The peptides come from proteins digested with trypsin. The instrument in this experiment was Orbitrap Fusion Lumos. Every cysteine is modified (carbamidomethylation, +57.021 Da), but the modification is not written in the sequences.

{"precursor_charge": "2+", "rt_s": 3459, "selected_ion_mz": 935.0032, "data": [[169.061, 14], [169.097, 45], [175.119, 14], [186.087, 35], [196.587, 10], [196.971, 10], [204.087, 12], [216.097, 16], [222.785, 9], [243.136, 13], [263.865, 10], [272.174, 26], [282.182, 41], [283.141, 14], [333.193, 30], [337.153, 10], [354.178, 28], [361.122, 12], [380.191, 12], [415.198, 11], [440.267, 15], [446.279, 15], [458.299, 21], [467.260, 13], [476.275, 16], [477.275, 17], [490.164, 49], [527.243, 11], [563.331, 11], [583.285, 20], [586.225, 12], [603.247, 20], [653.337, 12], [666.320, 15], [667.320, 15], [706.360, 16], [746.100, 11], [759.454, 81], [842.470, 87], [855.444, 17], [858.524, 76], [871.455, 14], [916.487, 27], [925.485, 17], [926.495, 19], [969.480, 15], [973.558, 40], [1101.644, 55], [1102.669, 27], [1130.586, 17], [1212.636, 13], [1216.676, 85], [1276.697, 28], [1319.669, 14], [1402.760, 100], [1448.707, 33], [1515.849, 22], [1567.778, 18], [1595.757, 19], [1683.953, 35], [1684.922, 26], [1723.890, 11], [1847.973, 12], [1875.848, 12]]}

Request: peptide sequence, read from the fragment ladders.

The precursor at m/z 935.0032 with charge 2+ has a neutral mass of 1867.992 Da.

y ladder, read from the C-terminal end, beginning with water plus a proton (19.018):
y1 175.119: +156.101 = R
y2 272.174: +97.055 = P
y4 563.331: +291.157 = a gap that may be K + Y (this step gives no order)
y6 759.454: +196.123 = a gap that may be P + V (this step gives no order)
y7 858.524: +99.070 = V
y8 973.558: +115.034 = D
y9 1101.644: +128.086 = K
y10 1216.676: +115.032 = D
y11 1402.760: +186.084 = W
y12 1515.849: +113.089 = L/I
y14 1683.953: +168.104 = a gap that may be A + P (this step gives no order)
What is left from the last y ion to MH+: 185.05 = unidentified residues

In the b series, reading runs from the N-terminus and begins at a proton (1.007):
b2 186.087: +185.080 = a gap that may be A + N, or G + Q (this step gives no order)
b3 283.141: +97.054 = P
b4 354.178: +71.037 = A
b5 467.260: +113.082 = L/I
b6 653.337: +186.077 = W

Partial sequence: <185.080>PALWDKDV<196.123><291.157>PR. I and L are not distinguished.

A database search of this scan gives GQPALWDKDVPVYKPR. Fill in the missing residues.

GQ accounts for the 185.080 gap (calc. 185.080).
PV accounts for the 196.123 gap (calc. 196.121).
YK accounts for the 291.157 gap (calc. 291.158).
Calculated mass 1867.994 Da; observed 1867.992 Da.

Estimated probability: 0.99
Fragment assignments:
169.061  b2-NH3
169.097  internal-PA
175.119  y1
186.087  b2
272.174  y2
282.182  internal-PAL
283.141  b3
337.153  b4-NH3
354.178  b4
415.198  internal-LWD
467.260  b5
563.331  y4
583.285  internal-PALWD
653.337  b6
759.454  y6
842.470  y14++
858.524  y7
926.495  prec-NH3++
973.558  y8
1101.644  y9
1216.676  y10
1402.760  y11
1515.849  y12
1683.953  y14